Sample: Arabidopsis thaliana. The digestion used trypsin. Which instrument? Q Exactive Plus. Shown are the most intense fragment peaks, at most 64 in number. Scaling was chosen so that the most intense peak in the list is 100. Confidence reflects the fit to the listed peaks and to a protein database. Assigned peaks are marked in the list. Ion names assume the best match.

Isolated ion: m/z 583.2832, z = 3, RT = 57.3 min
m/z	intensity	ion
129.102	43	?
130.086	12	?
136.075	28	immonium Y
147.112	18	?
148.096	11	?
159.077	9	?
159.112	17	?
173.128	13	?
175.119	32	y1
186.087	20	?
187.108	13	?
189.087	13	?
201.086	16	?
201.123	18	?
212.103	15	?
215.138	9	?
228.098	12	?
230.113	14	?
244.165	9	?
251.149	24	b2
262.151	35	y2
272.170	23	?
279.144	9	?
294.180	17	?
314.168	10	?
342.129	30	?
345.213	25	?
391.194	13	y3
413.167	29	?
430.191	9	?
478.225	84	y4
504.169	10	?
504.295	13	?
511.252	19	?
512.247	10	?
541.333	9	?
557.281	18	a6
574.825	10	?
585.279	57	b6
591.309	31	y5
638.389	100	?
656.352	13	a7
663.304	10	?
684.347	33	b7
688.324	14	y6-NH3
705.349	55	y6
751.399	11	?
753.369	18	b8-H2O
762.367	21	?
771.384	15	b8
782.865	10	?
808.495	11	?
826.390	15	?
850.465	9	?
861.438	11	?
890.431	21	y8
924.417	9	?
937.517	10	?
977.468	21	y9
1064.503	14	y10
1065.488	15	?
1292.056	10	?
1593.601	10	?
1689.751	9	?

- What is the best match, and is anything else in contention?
  LHGGGYVSSGQNLSESR
Conf.: 0.99
Also possible: none

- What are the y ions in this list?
  y1, y2, y3, y4, y5, y6, y8, y9 and y10.

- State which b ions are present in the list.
  b2, b6, b7 and b8.

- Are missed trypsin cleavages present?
  No missed sites.

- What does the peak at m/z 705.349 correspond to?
  m/z 705.349 = y6; the last 6 residues (NLSESR), charge 1+.